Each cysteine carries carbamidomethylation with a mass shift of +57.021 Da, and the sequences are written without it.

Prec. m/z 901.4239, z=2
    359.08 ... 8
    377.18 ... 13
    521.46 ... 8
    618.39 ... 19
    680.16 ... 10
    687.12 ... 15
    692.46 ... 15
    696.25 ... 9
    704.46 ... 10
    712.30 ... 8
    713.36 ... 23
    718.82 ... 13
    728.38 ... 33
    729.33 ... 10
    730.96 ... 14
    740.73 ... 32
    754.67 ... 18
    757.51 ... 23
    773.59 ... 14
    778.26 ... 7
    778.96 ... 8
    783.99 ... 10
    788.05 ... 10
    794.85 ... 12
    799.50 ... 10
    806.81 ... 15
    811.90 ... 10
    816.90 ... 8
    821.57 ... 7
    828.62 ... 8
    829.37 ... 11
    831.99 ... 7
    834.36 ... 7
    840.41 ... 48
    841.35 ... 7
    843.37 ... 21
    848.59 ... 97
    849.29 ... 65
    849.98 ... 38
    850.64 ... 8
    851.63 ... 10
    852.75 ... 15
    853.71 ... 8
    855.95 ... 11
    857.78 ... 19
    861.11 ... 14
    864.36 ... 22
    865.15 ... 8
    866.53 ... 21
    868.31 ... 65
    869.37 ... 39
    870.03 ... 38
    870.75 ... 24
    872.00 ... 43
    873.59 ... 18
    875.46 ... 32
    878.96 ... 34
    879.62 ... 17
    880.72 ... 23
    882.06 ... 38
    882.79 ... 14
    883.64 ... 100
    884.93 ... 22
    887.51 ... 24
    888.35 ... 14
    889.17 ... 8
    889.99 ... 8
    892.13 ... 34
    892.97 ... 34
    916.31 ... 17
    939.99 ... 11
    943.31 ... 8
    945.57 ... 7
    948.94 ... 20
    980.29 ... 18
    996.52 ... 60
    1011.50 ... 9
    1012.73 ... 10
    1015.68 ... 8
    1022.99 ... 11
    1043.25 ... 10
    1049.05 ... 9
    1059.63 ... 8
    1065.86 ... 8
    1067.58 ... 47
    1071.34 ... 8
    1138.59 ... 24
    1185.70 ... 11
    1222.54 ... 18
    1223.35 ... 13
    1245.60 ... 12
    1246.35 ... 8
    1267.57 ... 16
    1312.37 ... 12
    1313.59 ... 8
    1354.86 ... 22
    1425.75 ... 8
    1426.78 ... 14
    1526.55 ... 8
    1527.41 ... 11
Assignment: CSEASEAAGAHIQITEK
ID confidence: almost certain
Calculated monoisotopic mass: 1800.8312 Da
Error: +1.1 ppm
Share of listed intensity explained: 22%
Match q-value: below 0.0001
Identified fragments: b3-H2O or y3-H2O at 359.08, y3 or b3 at 377.18, y5 at 618.39, y16(2+) at 821.57, y7-H2O at 850.64, y7 at 868.31, y7 13C at 869.37, p-H2O(2+) at 892.13, b10-H2O at 916.31, y9 at 996.52, y10 at 1067.58, b11 at 1071.34, y11 at 1138.59, y12 at 1267.57, b13 at 1312.37, y13 at 1354.86, y14 or b14 at 1425.75, b15 at 1526.55

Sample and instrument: The sample was obtained from Eubacterium limosum. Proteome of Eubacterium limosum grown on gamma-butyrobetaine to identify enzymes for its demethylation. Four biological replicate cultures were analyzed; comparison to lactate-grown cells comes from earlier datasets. Sample details: strain: ATCC 8486; genome: CP019962.1; material: cells; treatment: gamma-butyrobetaine as growth substrate; dose: 50 mM; medium: defined anaerobic low salt medium. Proteins were subjected to digestion with trypsin. Instrument = Orbitrap Fusion. MS2 resolution: low (0.5 m/z tolerance).